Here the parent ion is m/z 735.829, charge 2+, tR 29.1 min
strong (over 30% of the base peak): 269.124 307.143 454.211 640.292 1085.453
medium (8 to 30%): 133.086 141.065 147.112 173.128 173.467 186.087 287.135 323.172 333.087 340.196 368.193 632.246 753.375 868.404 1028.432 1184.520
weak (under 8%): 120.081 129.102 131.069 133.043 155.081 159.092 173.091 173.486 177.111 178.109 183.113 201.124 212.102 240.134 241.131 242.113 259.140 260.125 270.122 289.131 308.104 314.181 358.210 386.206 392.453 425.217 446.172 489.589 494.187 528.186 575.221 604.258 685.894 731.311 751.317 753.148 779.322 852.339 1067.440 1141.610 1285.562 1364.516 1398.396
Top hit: GGATVGC[+57.0215]DLWFC[+57.0215]K
Match probability: 99%
Runners-up: -
Calculated monoisotopic mass: 1469.6432 Da
Matched intensity: 74%
Backbone bonds with an ion: 10 of 12
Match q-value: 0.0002
Species: Mus musculus
Neutral mass: 1469.643 Da
Residues whose order the peaks leave open: G1-A3
Assigned peaks:
- 1085.453: y8
- 454.211: y3
- 269.124: b4-H2O
- 307.143: y2
- 640.292: y4
- 1184.520: y9
- 287.135: b4
- 173.128: internal TV-CO
- 753.375: y5
- 1028.432: y7
- 186.087: b3
- 368.193: b5-H2O
- 333.087: internal GC[+57.0215]D
- 868.404: y6
- 147.112: y1
- 1285.562: y10
- 129.102: y1-H2O
- 308.104: internal FC[+57.0215]
- 446.172: internal GC[+57.0215]DL
- 259.140: a4
- 120.081: F immonium
- 201.124: internal TV
- 358.210: a5
- 425.217: b6-H2O
- 133.043: C(cam) immonium
- 159.092: W immonium
- 289.131: y2-H2O
- 386.206: b5
- 173.091: internal AT
- 155.081: internal AT-H2O
- 494.187: internal WFC[+57.0215]
- 1067.440: y8-H2O
- 183.113: internal TV-H2O

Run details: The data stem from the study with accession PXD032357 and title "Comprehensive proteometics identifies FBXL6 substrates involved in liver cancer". The material is from Mus musculus. Recorded for this sample: material: liver tissue; health: hepatocellular carcinoma. Peptides were generated by digestion with trypsin. Spectra from Orbitrap Fusion, fragmentation method HCD.